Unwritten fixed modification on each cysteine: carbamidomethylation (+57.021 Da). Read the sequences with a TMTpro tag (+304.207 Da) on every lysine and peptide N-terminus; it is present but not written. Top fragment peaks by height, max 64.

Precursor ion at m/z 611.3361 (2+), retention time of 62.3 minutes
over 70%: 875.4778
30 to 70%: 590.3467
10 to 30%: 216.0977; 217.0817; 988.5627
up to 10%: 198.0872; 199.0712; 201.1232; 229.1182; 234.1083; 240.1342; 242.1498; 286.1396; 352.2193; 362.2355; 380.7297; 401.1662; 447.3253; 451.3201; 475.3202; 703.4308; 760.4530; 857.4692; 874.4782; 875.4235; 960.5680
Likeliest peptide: GIDLGDIQS (prob. 99%)
Elemental formula: C46[13C]7H89N11[15N]2O19; Calculated monoisotopic mass: 1220.6573 Da; Mass error: +0.3 ppm; Backbone bonds with an ion: 7 of 8; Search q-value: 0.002; Source protein: Oxysterol-binding protein-related protein 8 (Osbpl8, B9EJ86); Location: 824-832; Specificity: one end was not made by the enzyme; Residues the ladder does not order: Q8-S9
Peaks accounted for: y2 234.1083, b1 362.2355, b2 475.3202, b3 590.3467, b4 703.4308, b5 760.4530, b6 875.4778, b7 988.5627, y2-H2O 216.0977, y2-NH3 217.0817, b6-H2O 857.4692, a2 447.3253, a7 960.5680, int. ID-CO 201.1232, int. ID 229.1182, int. IQ 242.1498, int. DLG 286.1396, int. DLGD 401.1662

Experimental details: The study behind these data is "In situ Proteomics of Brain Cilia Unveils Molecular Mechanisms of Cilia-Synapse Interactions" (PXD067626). The origin of the sample is Mus musculus. Recorded for this sample: extract: streptavidin-enriched biotinylated proteins; fraction: fraction 3. Protein cleavage by trypsin. Fragmentation = HCD.